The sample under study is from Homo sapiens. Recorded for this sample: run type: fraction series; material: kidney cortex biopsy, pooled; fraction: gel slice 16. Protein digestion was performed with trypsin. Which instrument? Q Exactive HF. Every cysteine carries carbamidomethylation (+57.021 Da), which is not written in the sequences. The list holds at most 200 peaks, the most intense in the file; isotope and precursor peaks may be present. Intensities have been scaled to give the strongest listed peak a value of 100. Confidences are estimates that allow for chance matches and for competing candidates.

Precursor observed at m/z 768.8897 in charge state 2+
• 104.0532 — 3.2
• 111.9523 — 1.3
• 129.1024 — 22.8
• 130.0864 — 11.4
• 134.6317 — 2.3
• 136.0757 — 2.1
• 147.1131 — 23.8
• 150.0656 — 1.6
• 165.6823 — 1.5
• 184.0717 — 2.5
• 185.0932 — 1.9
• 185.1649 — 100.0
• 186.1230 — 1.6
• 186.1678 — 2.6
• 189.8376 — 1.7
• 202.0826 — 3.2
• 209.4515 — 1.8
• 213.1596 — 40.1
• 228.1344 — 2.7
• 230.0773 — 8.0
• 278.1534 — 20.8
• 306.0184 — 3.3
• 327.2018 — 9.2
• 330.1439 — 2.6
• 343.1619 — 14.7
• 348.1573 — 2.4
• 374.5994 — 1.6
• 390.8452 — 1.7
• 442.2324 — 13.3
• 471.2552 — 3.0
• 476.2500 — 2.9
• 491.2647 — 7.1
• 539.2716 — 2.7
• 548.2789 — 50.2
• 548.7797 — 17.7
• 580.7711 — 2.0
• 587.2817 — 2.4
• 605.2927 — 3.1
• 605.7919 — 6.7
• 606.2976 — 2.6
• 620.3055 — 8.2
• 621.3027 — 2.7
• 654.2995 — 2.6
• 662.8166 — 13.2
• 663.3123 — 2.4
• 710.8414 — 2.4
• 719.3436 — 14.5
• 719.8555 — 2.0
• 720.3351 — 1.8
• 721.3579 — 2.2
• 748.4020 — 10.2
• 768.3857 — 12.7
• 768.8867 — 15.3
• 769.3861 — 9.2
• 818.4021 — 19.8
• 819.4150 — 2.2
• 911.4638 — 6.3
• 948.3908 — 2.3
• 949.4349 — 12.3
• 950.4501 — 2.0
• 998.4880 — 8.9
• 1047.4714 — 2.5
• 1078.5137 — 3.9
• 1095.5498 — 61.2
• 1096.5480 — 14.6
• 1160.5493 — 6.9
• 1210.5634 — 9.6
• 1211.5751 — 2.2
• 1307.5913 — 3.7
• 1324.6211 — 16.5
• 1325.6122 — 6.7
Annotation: 147.1131 -> y1 +K | 278.1534 -> y2 +M | 491.2647 -> y4 +NV | 620.3055 -> y5 +E | 748.4020 -> y6 +K | 911.4638 -> y7 +Y | 998.4880 -> y8 +S | 1095.5498 -> y9 +P | 548.2789 -> y9^2+ | 1210.5634 -> y10 +D | 605.7919 -> y10^2+ | 1324.6211 -> y11 +N | 662.8166 -> y11^2+ | 213.1596 -> b2 +VI | 327.2018 -> b3 +N | 442.2324 -> b4 +D | 1160.5493 -> b10 | 129.1024 -> y1-H2O | 130.0864 -> y1-NH3 | 1078.5137 -> y9-NH3 | 1307.5913 -> y11-NH3 | 654.2995 -> y11-NH3^2+ | 710.8414 -> y12-NH3^2+ | 185.1649 -> a2 | 768.8867 -> precursor^2+ | 185.0932 -> int PS | 202.0826 -> int ND-CO | 228.1344 -> int IN | 230.0773 -> int ND | 330.1439 -> int PSY-H2O | 343.1619 -> int IND | 348.1573 -> int PSY | 471.2552 -> int KENV | 476.2500 -> int PSYK | 605.2927 -> int PSYKE | 104.0532 -> immonium M | 136.0757 -> immonium Y | 186.1678 -> a2 M+1 | 548.7797 -> y9^2+ M+1 | 606.2976 -> y10^2+ M+1 | 663.3123 -> y11^2+ M+1 | 769.3861 -> precursor^2+ M+1 | 1096.5480 -> y9 M+1 | 1211.5751 -> y10 M+1
Possible sequences:
- VINDPSYKENVMK, 99%
Mass error: -0.3 ppm; Bonds covered: 11 of 12; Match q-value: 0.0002; Measured neutral mass: 1535.765 Da; Order taken from the database: V1-I2